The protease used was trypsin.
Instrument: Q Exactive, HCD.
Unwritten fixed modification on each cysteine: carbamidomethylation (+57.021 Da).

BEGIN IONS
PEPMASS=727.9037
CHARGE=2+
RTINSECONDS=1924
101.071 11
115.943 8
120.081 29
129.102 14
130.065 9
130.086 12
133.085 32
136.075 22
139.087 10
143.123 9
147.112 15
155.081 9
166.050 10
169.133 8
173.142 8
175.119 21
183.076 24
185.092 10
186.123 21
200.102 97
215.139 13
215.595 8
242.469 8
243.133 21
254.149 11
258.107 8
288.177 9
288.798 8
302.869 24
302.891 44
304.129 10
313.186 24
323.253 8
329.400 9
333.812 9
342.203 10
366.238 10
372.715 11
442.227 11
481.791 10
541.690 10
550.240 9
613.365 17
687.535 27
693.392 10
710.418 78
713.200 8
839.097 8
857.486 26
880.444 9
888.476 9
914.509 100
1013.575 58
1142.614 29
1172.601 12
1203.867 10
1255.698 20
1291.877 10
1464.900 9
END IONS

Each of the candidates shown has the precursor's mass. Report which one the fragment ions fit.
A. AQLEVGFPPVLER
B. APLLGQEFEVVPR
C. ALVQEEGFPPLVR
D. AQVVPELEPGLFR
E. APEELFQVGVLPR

The answer is A, AQLEVGFPPVLER. b and y ions matched in the spectrum: 11 for A, 1 for B, 2 for C, 3 for D and 1 for E.

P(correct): 99%
Identified fragments:
175.12  y1
613.37  y5
710.42  y6
857.49  y7
914.51  y8
1013.58  y9
1142.61  y10
1255.70  y11
200.10  b2
313.19  b3
442.23  b4
693.39  y6-NH3
183.08  b2-NH3
215.14  internal LE-CO
243.13  internal LE
342.20  internal LEV
101.07  immonium Q
120.08  immonium F